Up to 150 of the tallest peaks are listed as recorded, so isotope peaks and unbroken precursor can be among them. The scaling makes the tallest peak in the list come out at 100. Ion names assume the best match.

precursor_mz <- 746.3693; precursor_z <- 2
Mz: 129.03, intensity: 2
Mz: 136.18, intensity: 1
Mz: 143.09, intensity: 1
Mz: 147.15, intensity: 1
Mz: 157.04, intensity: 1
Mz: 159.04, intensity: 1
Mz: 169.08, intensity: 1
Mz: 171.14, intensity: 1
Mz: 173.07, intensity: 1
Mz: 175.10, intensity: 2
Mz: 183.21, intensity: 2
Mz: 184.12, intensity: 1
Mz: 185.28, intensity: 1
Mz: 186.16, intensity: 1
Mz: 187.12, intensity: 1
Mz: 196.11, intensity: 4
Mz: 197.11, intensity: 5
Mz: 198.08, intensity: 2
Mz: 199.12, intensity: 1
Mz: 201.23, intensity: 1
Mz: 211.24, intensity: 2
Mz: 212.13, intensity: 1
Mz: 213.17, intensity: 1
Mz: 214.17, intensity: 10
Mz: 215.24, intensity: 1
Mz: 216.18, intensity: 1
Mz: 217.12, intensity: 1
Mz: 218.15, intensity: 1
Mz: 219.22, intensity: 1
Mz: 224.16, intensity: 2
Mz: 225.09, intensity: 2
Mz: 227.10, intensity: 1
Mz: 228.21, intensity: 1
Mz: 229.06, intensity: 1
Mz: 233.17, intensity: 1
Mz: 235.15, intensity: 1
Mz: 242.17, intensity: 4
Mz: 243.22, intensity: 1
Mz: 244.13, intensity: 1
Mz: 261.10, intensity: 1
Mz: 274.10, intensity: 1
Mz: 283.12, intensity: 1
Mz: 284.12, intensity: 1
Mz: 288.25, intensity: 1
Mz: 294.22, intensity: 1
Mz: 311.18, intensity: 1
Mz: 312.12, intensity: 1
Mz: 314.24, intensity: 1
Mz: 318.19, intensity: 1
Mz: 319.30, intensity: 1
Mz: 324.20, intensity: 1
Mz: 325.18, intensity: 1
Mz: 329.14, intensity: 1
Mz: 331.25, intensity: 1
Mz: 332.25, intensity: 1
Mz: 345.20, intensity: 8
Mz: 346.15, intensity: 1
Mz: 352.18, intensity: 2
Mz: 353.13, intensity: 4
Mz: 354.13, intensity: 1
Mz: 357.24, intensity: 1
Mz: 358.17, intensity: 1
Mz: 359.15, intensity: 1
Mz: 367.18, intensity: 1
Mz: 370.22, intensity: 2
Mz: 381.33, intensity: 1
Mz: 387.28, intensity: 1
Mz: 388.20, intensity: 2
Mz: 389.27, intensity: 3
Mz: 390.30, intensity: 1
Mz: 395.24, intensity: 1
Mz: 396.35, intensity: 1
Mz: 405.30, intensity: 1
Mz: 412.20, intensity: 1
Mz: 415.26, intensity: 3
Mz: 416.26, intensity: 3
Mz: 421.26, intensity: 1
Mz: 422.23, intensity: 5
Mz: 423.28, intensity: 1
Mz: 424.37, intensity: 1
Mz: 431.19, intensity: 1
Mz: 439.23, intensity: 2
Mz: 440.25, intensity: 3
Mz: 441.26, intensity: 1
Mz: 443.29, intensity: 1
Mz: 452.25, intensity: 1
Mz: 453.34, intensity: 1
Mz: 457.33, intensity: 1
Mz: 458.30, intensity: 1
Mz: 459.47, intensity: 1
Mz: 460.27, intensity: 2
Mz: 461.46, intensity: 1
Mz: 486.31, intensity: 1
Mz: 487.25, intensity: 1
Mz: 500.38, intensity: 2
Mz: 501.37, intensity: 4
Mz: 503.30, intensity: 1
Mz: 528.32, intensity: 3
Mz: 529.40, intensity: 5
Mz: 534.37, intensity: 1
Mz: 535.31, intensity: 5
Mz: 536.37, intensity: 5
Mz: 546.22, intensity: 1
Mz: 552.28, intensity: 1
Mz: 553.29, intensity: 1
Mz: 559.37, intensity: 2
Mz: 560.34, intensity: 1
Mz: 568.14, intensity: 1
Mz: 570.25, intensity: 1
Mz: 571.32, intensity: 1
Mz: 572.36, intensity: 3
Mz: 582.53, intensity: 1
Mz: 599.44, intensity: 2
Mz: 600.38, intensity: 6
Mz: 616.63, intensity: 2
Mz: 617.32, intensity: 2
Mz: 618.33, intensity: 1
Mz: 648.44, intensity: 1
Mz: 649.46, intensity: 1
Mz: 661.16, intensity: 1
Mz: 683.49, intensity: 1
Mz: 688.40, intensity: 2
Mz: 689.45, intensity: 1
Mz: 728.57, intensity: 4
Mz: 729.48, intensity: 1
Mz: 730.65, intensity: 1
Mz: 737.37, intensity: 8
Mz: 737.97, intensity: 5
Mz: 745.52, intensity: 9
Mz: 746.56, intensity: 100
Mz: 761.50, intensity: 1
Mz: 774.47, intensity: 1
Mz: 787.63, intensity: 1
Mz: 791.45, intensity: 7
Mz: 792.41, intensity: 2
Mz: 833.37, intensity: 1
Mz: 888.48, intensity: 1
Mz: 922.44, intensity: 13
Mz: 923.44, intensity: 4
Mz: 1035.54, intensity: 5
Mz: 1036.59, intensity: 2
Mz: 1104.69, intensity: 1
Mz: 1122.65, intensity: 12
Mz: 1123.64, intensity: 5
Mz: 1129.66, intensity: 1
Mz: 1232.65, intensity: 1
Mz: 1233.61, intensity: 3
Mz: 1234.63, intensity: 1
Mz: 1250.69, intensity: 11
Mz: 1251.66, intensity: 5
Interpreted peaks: 175.10 is y1 +R; 288.25 is y2 +L; 345.20 is y3 +G; 460.27 is y4 +D; 559.37 is y5 +V; 688.40 is y6 +E; 791.45 is y7 +C; 922.44 is y8 +M; 1035.54 is y9 +L; 1122.65 is y10 +S; 1250.69 is y11 +Q; 242.17 is b2 +QI; 370.22 is b3 +Q; 457.33 is b4 +S; 443.29 is y4-NH3; 1232.65 is y11-H2O; 1233.61 is y11-NH3; 224.16 is b2-H2O; 352.18 is b3-H2O; 353.13 is b3-NH3; 439.23 is b4-H2O; 440.25 is b4-NH3; 552.28 is b5-H2O; 683.49 is b6-H2O; 214.17 is a2; 737.37 is precursor-H2O++; 354.13 is b3-NH3 13C; 441.26 is b4-NH3 13C; 461.46 is y4 13C; 560.34 is y5 13C; 689.45 is y6 13C; 792.41 is y7 13C; 923.44 is y8 13C; 1036.59 is y9 13C; 1123.64 is y10 13C; 1234.63 is y11-NH3 13C; 1251.66 is y11 13C
Proposed sequence: QIQSLMCEVDGLR
Est. probability: 0.99
PTMs: none
Molecular formula: C61H106N18O21S2
Monoisotopic mass: 1490.7221 Da
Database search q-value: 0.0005
Protein match: Peripherin (Prph, G3X981)
Location: 354-366
Neutral mass: 1490.724 Da
Residues the ladder does not order: Q1-I2

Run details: Source species: Mus musculus. Enzyme used for proteolysis: trypsin. These are HCD spectra acquired on Orbitrap Fusion Lumos. Fragment m/z values are accurate only to about 0.5.